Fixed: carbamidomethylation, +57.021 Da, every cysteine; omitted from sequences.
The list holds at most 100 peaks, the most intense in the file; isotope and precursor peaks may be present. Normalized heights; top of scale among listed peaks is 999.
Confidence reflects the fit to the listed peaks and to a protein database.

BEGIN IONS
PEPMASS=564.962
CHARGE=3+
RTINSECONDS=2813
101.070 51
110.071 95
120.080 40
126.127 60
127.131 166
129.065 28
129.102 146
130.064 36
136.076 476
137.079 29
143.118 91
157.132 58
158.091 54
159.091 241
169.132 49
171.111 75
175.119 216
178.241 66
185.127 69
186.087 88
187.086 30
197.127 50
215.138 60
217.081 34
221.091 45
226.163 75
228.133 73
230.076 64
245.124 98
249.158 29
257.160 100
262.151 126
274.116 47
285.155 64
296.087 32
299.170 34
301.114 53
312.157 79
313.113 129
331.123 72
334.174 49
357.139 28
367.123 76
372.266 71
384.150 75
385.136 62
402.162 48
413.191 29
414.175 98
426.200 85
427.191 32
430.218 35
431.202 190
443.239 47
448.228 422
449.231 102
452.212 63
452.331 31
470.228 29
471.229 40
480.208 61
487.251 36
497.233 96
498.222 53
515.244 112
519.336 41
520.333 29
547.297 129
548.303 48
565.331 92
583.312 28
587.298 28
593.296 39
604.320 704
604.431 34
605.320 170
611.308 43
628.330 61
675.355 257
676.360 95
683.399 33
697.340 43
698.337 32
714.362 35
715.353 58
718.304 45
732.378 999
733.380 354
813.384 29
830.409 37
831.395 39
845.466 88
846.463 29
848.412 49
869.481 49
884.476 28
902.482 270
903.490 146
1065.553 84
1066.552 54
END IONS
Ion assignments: {"175.119": "y1", "262.151": "y2", "448.228": "y3", "547.297": "y4", "604.320": "y5", "675.355": "y6", "732.378": "y7", "845.466": "y8", "902.482": "y9", "1065.553": "y10", "185.127": "b2", "299.170": "b3", "515.244": "b5", "628.330": "b6", "848.412": "b8", "158.091": "y1-NH3", "245.124": "y2-NH3", "430.218": "y3-H2O", "431.202": "y3-NH3", "587.298": "y5-NH3", "714.362": "y7-H2O", "715.353": "y7-NH3", "884.476": "y9-H2O", "497.233": "b5-H2O", "498.222": "b5-NH3", "611.308": "b6-NH3", "830.409": "b8-H2O", "831.395": "b8-NH3", "157.132": "a2", "487.251": "a5", "101.070": "int. GA-CO", "129.065": "int. GA", "143.118": "int. GL-CO", "171.111": "int. GL", "186.087": "int. AN", "197.127": "int. TL-H2O", "215.138": "int. TL", "217.081": "int. DT", "221.091": "int. YG", "228.133": "int. GLG", "230.076": "int. ND", "274.116": "int. WS", "285.155": "int. GAGV", "301.114": "int. AND", "313.113": "int. NDT-H2O", "331.123": "int. NDT", "334.174": "int. LYG", "402.162": "int. ANDT", "136.076": "immonium Y", "159.091": "immonium W", "137.079": "immonium Y iso1", "449.231": "y3 iso1", "548.303": "y4 iso1", "605.320": "y5 iso1", "676.360": "y6 iso1", "733.380": "y7 iso1", "846.463": "y8 iso1", "903.490": "y9 iso1", "1066.552": "y10 iso1"}
Possible sequences:
1) IANDTLYGLGAGVWSR [confident, 99%]
Modified residues: none
Monoisotopic mass: 1691.8631 Da
Share of listed intensity explained: 76%
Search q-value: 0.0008
Neutral mass: 1691.864 Da
Order taken from the database: I1-A2, D4-T5

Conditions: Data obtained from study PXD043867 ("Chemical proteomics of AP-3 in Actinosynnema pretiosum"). The biological material was derived from Actinosynnema pretiosum. The study asks which proteins of the ansamitocin P-3 (AP-3) producer Actinosynnema pretiosum bind its own product. Cell lysates were photo-crosslinked with an AP-3-derived diazirine-alkyne probe (QG-YNE) or a control probe lacking AP-3 (dead-YNE), enriched on streptavidin, and compared by TMT 2-plex in three assays with different UV exposure times. Conditions of this sample: strain: ATCC 31280; material: mycelium cell lysate; genotype: wild type; extract: photoaffinity probe pull-down, streptavidin enrichment; tmt mix: dead-YNE control probe (126) and QG-YNE AP-3 probe (127). Proteins were cut into peptides with trypsin. Instrument: Orbitrap Fusion Lumos (fragmentation by HCD).